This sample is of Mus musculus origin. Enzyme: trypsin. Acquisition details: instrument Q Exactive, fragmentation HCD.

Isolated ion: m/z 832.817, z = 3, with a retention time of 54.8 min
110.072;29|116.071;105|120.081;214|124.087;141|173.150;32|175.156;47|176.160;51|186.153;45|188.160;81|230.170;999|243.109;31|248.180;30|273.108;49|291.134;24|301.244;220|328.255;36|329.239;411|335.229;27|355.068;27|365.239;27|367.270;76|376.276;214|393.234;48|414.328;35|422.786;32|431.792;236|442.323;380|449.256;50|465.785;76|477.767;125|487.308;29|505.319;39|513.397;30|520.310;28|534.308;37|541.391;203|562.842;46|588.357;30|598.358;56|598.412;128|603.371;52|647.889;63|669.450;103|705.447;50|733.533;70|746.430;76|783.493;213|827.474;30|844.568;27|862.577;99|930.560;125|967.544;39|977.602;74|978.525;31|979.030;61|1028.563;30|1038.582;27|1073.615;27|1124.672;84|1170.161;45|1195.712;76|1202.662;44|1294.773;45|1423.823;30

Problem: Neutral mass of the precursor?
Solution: It is 2495.429 Da, since (m/z − 1.00728) × 3 gives that value.

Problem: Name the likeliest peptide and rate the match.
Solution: (tmt)-VLVGANFE(me)EVAFDEK(tmt)K(tmt), good, 90%

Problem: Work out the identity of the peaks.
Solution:
230.170,whole tag
329.239,b1
442.323,b2
431.792,y3(2+)
301.244,a1
120.081,imm. F
376.276,y1
783.493,b6
541.391,b3
598.412,b4
930.560,b7
669.450,b5
862.577,y3
1124.672,y5
367.270,y2(2+)
1195.712,y6
977.602,y4
733.533,y2
647.889,y7(2+)
979.030,y13(2+) isotope
598.358,y6(2+)
273.108,internal-E(me)E
562.842,y5(2+)
1294.773,y7
1202.662,b9
414.328,a2
422.786,y3-H2O(2+)
243.109,internal-GAN
978.525,y13(2+)
1423.823,y8
513.397,a3
487.308,internal-EK(tmt)
1073.615,b8
844.568,y3-H2O
291.134,internal-FE(me)

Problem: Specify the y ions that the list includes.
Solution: y1, y2, y3, y4, y5, y6, y7, y8 and y13.

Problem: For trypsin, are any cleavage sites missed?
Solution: 1 missed: after K15.